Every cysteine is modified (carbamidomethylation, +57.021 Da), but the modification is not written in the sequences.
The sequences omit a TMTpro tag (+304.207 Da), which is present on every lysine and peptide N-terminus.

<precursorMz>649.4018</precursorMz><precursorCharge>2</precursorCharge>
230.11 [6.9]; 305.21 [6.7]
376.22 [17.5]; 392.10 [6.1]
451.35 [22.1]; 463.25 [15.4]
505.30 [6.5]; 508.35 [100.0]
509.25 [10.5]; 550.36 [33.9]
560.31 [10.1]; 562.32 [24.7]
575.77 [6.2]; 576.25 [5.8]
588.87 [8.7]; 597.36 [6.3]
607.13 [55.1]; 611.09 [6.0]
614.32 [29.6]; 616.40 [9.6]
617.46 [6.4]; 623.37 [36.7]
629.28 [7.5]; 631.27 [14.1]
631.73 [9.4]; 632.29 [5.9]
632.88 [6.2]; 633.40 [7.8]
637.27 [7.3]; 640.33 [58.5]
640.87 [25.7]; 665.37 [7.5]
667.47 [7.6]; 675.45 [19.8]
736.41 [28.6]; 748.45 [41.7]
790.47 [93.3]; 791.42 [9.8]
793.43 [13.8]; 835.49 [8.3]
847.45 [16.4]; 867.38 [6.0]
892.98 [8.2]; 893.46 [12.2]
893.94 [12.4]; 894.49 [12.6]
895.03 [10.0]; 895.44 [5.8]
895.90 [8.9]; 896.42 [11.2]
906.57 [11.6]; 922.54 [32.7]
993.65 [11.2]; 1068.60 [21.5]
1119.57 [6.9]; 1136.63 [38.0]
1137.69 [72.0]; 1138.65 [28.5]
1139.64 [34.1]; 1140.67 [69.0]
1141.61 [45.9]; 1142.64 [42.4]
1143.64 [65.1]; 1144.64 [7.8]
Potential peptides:
* ASVIDGK [0.99]
Precursor error: -0.6 ppm | Share of listed intensity explained: 35% | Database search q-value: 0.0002 | Protein match: Putative sugar transporter sugar binding protein (KY5_5359, A0A291QFS3) | Residues: 134-140 | Residues whose order the peaks leave open: none
Fragment annotation:
230.11 [6.9] "?"; 305.21 [6.7] "?"
376.22 [17.5] "b1"; 392.10 [6.1] "?"
451.35 [22.1] "y1"; 463.25 [15.4] "b2"
505.30 [6.5] "?"; 508.35 [100.0] "y2"
509.25 [10.5] "y2 13C"; 550.36 [33.9] "?"
560.31 [10.1] "?"; 562.32 [24.7] "b3"
575.77 [6.2] "?"; 576.25 [5.8] "?"
588.87 [8.7] "?"; 597.36 [6.3] "?"
607.13 [55.1] "?"; 611.09 [6.0] "?"
614.32 [29.6] "?"; 616.40 [9.6] "?"
617.46 [6.4] "?"; 623.37 [36.7] "y3"
629.28 [7.5] "?"; 631.27 [14.1] "?"
631.73 [9.4] "?"; 632.29 [5.9] "?"
632.88 [6.2] "?"; 633.40 [7.8] "?"
637.27 [7.3] "?"; 640.33 [58.5] "p-H2O++"
640.87 [25.7] "?"; 665.37 [7.5] "?"
667.47 [7.6] "?"; 675.45 [19.8] "b4"
736.41 [28.6] "y4"; 748.45 [41.7] "?"
790.47 [93.3] "b5"; 791.42 [9.8] "b5 13C"
793.43 [13.8] "?"; 835.49 [8.3] "y5"
847.45 [16.4] "b6"; 867.38 [6.0] "?"
892.98 [8.2] "?"; 893.46 [12.2] "?"
893.94 [12.4] "?"; 894.49 [12.6] "?"
895.03 [10.0] "?"; 895.44 [5.8] "?"
895.90 [8.9] "?"; 896.42 [11.2] "?"
906.57 [11.6] "?"; 922.54 [32.7] "y6"
993.65 [11.2] "?"; 1068.60 [21.5] "?"
1119.57 [6.9] "?"; 1136.63 [38.0] "?"
1137.69 [72.0] "?"; 1138.65 [28.5] "?"
1139.64 [34.1] "?"; 1140.67 [69.0] "?"
1141.61 [45.9] "?"; 1142.64 [42.4] "?"
1143.64 [65.1] "?"; 1144.64 [7.8] "?"

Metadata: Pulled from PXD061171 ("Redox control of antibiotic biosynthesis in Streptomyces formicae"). Sample organism: Streptomyces formicae. Conditions of this sample: material: whole-cell biomass; medium: SFM agar; time: 5 days growth. The digesting enzyme was trypsin. Run on Orbitrap Eclipse, fragmented with CID. Fragment m/z values are accurate only to about 0.5.